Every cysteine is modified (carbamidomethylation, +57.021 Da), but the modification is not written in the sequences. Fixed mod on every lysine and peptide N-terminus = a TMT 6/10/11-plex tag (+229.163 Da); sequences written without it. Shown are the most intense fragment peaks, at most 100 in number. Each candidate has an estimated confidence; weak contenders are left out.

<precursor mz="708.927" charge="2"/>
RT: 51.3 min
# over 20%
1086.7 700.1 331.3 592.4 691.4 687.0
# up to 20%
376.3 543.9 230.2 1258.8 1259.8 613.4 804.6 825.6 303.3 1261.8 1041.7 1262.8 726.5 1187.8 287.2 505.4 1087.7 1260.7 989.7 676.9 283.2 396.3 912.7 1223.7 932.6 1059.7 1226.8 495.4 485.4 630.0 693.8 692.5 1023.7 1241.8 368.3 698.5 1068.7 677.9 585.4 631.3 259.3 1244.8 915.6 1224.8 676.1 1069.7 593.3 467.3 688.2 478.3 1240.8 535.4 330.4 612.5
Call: TPGQIVSEK
Reliability: high, 99%
Formula: C57[13C]8H111N13[15N]2O19 | Calculated mass: 1415.8390 Da | Intensity explained: 69% | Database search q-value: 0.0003
Peak labels: a1+ = 303.3 | b1+ = 331.3 | y1+ = 376.3 | b3+ = 485.4 | y7++ = 495.4 | y2+ = 505.4 | y8++ = 543.9 | y3+ = 592.4 | y3+ isotope = 593.3 | b4+ = 613.4 | y4+ = 691.4 | y4+ isotope = 692.5 | precursor-H2O++ = 700.1 | b5+ = 726.5 | y5+ = 804.6 | b6+ = 825.6 | b7+ = 912.7 | y6+ = 932.6 | y7+ = 989.7 | b8+ = 1041.7 | y8+ = 1086.7 | y8+ isotope = 1087.7

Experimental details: Species sampled: Homo sapiens. The peptides result from digestion with trypsin. Mass spectrometer: Orbitrap Fusion Lumos. Fragmentation method: CID. The fragment scans are low resolution (about ±0.5 m/z).